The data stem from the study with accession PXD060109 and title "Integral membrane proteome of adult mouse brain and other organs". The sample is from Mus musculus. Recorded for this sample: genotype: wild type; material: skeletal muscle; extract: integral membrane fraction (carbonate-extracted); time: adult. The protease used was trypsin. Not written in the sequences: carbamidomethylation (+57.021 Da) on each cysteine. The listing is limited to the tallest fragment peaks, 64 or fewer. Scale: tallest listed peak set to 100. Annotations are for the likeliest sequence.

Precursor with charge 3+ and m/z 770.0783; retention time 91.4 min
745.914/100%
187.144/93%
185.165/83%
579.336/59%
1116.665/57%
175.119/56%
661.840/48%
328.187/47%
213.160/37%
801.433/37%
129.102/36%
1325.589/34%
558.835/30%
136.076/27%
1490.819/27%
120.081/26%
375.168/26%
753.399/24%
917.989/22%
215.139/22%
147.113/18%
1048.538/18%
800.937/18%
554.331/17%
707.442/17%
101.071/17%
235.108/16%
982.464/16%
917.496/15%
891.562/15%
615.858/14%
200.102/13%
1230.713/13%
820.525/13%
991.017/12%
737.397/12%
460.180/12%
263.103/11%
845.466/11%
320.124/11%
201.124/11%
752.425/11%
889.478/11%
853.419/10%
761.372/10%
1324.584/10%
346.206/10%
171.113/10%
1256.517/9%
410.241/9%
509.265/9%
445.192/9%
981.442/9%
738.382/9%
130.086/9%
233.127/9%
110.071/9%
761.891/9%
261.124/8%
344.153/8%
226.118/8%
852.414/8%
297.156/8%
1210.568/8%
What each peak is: 175.12 -> y(1); 579.34 -> y(5); 707.44 -> y(6); 820.53 -> y(7); 891.56 -> y(8); 1116.67 -> y(10); 558.84 -> y(10)++; 1230.71 -> y(11); 615.86 -> y(11)++; 1490.82 -> y(13); 745.91 -> y(13)++; 845.47 -> y(15)++; 917.50 -> y(17)++; 991.02 -> y(18)++; 1048.54 -> y(19)++; 213.16 -> b(2); 328.19 -> b(3); 737.40 -> y(13)-NH3++; 801.43 -> y(14)-NH3++; 185.17 -> a(2); 171.11 -> int. LG; 200.10 -> int. AQ; 226.12 -> int. QP; 233.13 -> int. PY-CO; 235.11 -> int. DF-CO; 261.12 -> int. PY; 263.10 -> int. DF; 297.16 -> int. AQP; 320.12 -> int. DFG; 375.17 -> int. PYN; 410.24 -> int. PQAL; 101.07 -> immonium Q; 110.07 -> immonium H; 120.08 -> immonium F; 136.08 -> immonium Y
Possible sequences:
* IVDFGSAQPYNPQALKPLGHR (very high)
Elemental formula: C105H162N30O29; Calculated monoisotopic mass: 2307.2124 Da; Bond coverage: 12 of 20; From protein: Striated muscle-specific serine/threonine-protein kinase (Speg, Q62407); Protein positions: 3096-3116; Taxon: Mus musculus; Order taken from the database: I1-V2, G5-S6, A7-Q8, P9-Y10, P12-Q13, P17-H20